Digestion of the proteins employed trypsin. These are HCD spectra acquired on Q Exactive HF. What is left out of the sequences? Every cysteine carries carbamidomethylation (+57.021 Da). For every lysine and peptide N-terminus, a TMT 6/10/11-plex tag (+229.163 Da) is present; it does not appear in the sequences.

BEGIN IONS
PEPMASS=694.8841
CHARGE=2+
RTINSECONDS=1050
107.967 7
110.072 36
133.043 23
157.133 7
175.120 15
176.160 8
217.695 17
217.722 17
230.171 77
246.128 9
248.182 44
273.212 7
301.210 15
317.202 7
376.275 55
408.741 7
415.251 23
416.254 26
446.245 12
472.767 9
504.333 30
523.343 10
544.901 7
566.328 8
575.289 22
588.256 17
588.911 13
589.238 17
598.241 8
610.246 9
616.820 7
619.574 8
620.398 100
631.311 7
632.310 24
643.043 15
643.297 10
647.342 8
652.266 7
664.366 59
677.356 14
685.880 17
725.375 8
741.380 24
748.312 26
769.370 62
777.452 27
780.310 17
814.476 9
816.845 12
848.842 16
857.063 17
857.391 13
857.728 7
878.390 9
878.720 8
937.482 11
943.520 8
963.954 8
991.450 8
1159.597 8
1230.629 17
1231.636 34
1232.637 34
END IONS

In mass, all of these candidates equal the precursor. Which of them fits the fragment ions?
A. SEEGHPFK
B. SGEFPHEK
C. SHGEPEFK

Option A: SEEGHPFK. Per candidate, the matched b and y ions number 10 for A, 2 for B and 3 for C.

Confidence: 0.95
Marked peaks:
620.398: y3
230.171: cleaved tag
769.370: b5
376.275: y1
110.072: immonium H
632.310: b4
575.289: b3
685.880: p-H2O++
446.245: b2
523.343: y2
814.476: y5
943.520: y6
317.202: b1